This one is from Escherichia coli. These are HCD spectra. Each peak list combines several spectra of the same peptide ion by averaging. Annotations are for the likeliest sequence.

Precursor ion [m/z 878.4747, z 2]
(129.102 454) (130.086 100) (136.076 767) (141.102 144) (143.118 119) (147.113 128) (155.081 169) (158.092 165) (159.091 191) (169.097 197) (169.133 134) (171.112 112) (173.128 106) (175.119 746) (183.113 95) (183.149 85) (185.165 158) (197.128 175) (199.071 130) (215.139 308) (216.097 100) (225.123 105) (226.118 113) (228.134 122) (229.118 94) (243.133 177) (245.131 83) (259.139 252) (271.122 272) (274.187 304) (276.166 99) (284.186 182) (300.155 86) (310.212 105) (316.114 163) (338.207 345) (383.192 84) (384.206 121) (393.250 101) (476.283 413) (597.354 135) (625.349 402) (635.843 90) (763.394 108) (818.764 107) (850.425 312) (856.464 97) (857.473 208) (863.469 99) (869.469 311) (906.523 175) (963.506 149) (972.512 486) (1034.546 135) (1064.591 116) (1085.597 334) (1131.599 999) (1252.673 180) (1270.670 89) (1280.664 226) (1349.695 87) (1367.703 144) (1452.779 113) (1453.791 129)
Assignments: 141.10 internal PA-CO | 158.09 y1-NH3 | 169.10 internal PA | 175.12 y1 | 197.13 a2 | 215.14 internal IT | 225.12 b2 | 245.13 internal LM | 259.14 y2-NH3 | 276.17 y2 | 310.21 a3 | 338.21 b3 | 476.28 y4 | 597.35 a5 | 625.35 b5 | 635.84 y12-NH3++ | 763.39 y7 | 850.43 y8 | 869.47 parent-H2O++ | 906.52 b8 | 963.51 y9 | 1034.55 y10 | 1064.59 b10 | 1131.60 y11 | 1252.67 a12 | 1270.67 y12-NH3 | 1280.66 b12 | 1349.70 b13-H2O | 1367.70 b13
Peptide candidates:
- Q[Gln->pyro-Glu]LLMRPAISASESITR (very high)
Molecular formula: C75H130N22O24S; Calculated monoisotopic mass: 1754.9349 Da; Bonds covered: 12 of 15; Protein: Histidinol dehydrogenase (hisD, P06988); Species: Escherichia coli; Order not fixed by the main ion series: Q1-L2, M4-R5, S11-E12